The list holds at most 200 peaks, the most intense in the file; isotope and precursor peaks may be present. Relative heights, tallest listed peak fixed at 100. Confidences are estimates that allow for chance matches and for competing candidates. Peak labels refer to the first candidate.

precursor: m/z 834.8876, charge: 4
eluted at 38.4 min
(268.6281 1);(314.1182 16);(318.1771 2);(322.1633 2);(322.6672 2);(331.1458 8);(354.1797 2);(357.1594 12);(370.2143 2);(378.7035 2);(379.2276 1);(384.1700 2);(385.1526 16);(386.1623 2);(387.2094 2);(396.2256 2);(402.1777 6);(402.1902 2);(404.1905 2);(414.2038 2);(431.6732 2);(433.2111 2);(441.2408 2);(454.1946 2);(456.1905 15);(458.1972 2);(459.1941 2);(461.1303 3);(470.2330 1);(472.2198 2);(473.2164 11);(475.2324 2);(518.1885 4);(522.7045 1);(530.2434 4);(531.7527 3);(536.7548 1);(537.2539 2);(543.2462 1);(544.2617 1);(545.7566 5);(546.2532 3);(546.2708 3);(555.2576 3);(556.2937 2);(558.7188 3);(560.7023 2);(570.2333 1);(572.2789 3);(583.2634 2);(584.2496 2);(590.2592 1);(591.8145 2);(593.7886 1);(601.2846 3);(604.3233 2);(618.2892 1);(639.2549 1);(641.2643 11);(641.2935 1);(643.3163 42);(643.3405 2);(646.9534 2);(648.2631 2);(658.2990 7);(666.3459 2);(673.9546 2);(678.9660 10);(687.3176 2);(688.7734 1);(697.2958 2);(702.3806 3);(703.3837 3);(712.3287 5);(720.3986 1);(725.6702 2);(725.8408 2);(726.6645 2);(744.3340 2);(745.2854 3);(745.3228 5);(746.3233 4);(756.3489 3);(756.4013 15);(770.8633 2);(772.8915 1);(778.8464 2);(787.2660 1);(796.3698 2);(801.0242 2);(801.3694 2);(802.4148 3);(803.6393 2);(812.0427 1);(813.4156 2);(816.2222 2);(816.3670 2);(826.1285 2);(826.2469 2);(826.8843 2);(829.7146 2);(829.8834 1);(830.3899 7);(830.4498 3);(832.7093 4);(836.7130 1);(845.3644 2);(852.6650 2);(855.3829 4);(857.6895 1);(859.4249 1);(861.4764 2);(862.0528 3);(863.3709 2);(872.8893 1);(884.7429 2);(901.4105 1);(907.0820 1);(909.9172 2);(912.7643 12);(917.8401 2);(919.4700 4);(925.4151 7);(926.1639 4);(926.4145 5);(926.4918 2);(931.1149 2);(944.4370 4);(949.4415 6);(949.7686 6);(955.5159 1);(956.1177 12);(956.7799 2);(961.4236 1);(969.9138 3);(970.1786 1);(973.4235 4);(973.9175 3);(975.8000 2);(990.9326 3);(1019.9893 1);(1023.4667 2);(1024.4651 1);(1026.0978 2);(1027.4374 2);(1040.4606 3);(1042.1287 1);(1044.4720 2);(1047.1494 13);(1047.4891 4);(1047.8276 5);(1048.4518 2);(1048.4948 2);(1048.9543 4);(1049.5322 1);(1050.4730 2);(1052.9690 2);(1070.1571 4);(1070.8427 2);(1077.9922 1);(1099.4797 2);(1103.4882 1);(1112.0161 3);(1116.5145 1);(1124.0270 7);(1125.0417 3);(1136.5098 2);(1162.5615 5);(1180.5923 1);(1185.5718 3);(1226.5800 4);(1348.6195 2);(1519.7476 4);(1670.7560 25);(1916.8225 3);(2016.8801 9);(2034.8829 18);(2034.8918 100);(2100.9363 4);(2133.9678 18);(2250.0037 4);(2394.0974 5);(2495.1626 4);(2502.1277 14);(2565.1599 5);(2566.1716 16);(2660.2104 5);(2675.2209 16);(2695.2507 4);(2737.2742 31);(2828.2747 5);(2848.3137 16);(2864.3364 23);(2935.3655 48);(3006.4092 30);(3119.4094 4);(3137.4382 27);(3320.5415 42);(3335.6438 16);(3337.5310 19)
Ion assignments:
- 404.19: y3
- 475.23: y4
- 546.27: y5
- 643.32: y6
- 322.16: y6++
- 756.40: y7
- 378.70: y7++
- 919.47: y8
- 1162.56: y10
- 778.85: y13++
- 2034.89: y17
- 678.97: y17+++
- 2133.97: y18
- 1124.03: y19++
- 2394.10: y20
- 2566.17: y22
- 912.76: y24+++
- 2864.34: y25
- 2935.37: y26
- 3006.41: y27
- 3137.44: y28
- 1070.16: y29+++
- 331.15: b3
- 402.18: b4
- 473.22: b5
- 601.28: b6
- 658.30: b7
- 725.67: b20+++
- 931.11: b25+++
- 458.20: y4-NH3
- 2016.88: y17-H2O
- 3119.41: y28-H2O
- 314.12: b3-NH3
- 384.17: b4-H2O
- 385.15: b4-NH3
- 456.19: b5-NH3
- 583.26: b6-H2O
- 584.25: b6-NH3
- 641.26: b7-NH3
- 925.42: b10-H2O
- 1185.57: b12-H2O
- 1519.75: b15-NH3
- 1136.51: b21-NH3++
- 830.39: p-H2O++++
- 354.18: PAAN internal
- 433.21: LDGF internal
- 322.67: y6++ 13C
- 926.41: b10-H2O 13C
Top candidate: QAMAAQGLDGFLVPHEDEHQNEYLPAANDR
Conf.: secure
Theoretical neutral mass: 3335.5266 Da | Intensity explained: 49% | Cleavages seen: 20 of 29 | Species: Caulobacter vibrioides | Precursor neutral mass: 3335.521 Da

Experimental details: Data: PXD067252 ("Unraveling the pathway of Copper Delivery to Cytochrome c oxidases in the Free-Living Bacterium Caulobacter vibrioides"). Origin (species): Caulobacter vibrioides NA1000. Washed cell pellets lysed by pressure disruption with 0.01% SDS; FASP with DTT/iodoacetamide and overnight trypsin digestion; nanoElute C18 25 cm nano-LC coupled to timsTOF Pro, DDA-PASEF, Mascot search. Sample details: strain: NA1000; material: whole cells. Cleavage enzyme: trypsin. The instrument was timsTOF Pro.